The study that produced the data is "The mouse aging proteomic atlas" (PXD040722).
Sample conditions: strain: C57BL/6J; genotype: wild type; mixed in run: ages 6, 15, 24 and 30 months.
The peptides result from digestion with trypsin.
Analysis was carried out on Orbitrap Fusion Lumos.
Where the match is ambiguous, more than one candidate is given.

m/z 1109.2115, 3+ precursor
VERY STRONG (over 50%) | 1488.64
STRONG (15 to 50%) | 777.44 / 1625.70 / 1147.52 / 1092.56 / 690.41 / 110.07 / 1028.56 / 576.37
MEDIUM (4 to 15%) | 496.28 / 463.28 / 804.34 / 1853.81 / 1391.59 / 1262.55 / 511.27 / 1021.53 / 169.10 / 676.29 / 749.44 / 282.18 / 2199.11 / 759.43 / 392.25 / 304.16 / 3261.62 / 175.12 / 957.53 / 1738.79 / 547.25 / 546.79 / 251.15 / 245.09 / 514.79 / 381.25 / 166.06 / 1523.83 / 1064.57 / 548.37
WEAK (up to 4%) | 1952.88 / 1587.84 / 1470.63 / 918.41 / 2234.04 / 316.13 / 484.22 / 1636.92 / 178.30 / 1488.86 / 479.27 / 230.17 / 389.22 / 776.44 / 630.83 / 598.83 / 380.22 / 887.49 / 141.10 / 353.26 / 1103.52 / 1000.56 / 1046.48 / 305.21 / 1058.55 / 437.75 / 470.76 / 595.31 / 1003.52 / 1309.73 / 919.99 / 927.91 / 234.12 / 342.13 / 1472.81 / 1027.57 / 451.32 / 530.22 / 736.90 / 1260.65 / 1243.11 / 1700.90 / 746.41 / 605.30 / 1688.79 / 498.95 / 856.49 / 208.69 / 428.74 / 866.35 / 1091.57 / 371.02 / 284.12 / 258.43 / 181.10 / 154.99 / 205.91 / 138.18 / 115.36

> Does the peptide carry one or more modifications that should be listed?
Yes (a TMTpro tag on the N-terminus and oxidation on M7).

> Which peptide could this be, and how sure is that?
[TMTpro]-SAINSPM[Oxidation]APALVDIHPEDTQLEENEER
Certainty: 99%

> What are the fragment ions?
m/z 110.07: immonium H
m/z 141.10: int(AP-CO)
m/z 169.10: int(AP)
m/z 175.12: y1
m/z 245.09: int(PM[Oxidation])
m/z 251.15: int(IH)
m/z 282.18: int(PAL)
m/z 304.16: y2
m/z 305.21: tag ion
m/z 316.13: int(PM[Oxidation]A)
m/z 342.13: int(PED)
m/z 381.25: int(PALV)
m/z 392.25: b1
m/z 463.28: b2
m/z 484.22: int(PM[Oxidation]APA)
m/z 496.28: int(PALVD)
m/z 530.22: y4-NH3
m/z 547.25: y4
m/z 548.37: a3
m/z 576.37: b3
m/z 676.29: y5
m/z 690.41: b4
m/z 749.44: a5
m/z 759.43: b5-H2O
m/z 777.44: b5
m/z 804.34: y13-H2O++
m/z 856.49: b6-H2O
m/z 918.41: y7
m/z 957.53: b7-CH4SO
m/z 1003.52: b7-H2O
m/z 1021.53: b7
m/z 1028.56: b8-CH4SO
m/z 1046.48: y8
m/z 1064.57: a8
m/z 1092.56: b8
m/z 1103.52: p-NH3+++
m/z 1147.52: y9
m/z 1260.65: b10
m/z 1262.55: y10
m/z 1391.59: y11
m/z 1470.63: y12-H2O
m/z 1472.81: b12
m/z 1488.64: y12
m/z 1523.83: b13-CH4SO
m/z 1587.84: b13
m/z 1625.70: y13
m/z 1636.92: b14-CH4SO
m/z 1738.79: y14
m/z 1853.81: y15
m/z 1952.88: y16
m/z 2234.04: y19

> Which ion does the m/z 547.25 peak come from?
Peak m/z 547.25 -> y4: the last 4 residues (NEER), charge 1+.

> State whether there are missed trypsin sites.
None.